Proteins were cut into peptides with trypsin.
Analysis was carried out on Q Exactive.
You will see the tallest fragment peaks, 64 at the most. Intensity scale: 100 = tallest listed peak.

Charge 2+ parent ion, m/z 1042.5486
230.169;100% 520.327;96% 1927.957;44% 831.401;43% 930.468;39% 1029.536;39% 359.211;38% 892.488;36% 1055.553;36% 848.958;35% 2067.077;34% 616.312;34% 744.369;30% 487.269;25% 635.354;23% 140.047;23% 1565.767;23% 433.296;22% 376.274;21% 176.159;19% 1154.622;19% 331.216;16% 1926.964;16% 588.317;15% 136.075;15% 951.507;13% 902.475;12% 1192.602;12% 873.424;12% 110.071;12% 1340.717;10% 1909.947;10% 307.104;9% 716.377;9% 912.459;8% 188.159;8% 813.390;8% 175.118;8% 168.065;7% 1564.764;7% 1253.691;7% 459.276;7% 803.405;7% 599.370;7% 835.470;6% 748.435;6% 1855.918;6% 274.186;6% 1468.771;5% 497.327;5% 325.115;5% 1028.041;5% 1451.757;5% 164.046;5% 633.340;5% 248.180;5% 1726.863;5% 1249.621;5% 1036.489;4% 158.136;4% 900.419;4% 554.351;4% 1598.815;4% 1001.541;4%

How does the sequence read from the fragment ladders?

In neutral form, the 2+ precursor at m/z 1042.5486 has a mass of 2083.083 Da.

The y series is read from the C-terminus and starts from water plus a proton (19.018):
y1 376.274: +357.256 = K(+229.16)
y2 433.296: +57.022 = G
y3 520.327: +87.031 = S
y4 635.354: +115.027 = D
y5 748.435: +113.081 = L/I
y6 835.470: +87.035 = S
y7 892.488: +57.018 = G
y8 1055.553: +163.065 = Y
y9 1154.622: +99.069 = V
y10 1253.691: +99.069 = V
y11 1340.717: +87.026 = S
y12 1468.771: +128.054 = Q
MH+ - last y ion: 615.32 = a gap that this step does not resolve

b series, N-terminal residue first, counted from a proton (1.007):
b1 359.211: +358.204 = E with the terminal +229.16
b2 487.269: +128.058 = Q
b3 616.312: +129.043 = E
b4 744.369: +128.057 = Q
b5 831.401: +87.032 = S
b6 930.468: +99.067 = V
b7 1029.536: +99.068 = V
b8 1192.602: +163.066 = Y
b9 1249.621: +57.019 = G
b(n) 1564.764: +315.143 = a gap that this step does not resolve
Final b -> MH+ less water: 501.32 = a gap that this step does not resolve

We match the spectrum to (+229.16)-EQEQSVVYGSIDSGK(+229.16), calculated mass 2083.084 Da. The mass differences alone cannot distinguish L from I.

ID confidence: 99%
Peak identities:
376.274 → y1 +K(+229.16)
433.296 → y2 +G
520.327 → y3 +S
635.354 → y4 +D
748.435 → y5 +I
835.470 → y6 +S
892.488 → y7 +G
1055.553 → y8 +Y
1154.622 → y9 +V
1253.691 → y10 +V
1340.717 → y11 +S
1468.771 → y12 +Q
359.211 → b1 +(+229.16)-E
487.269 → b2 +Q
616.312 → b3 +E
744.369 → b4 +Q
831.401 → b5 +S
930.468 → b6 +V
1029.536 → b7 +V
1192.602 → b8 +Y
1249.621 → b9 +G
1564.764 → b12 +SID
1451.757 → y12-NH3
813.390 → b5-H2O
912.459 → b6-H2O
331.216 → a1
459.276 → a2
588.317 → a3
716.377 → a4
803.405 → a5
902.475 → a6
1001.541 → a7
136.075 → imm(Y)
230.169 → tag ion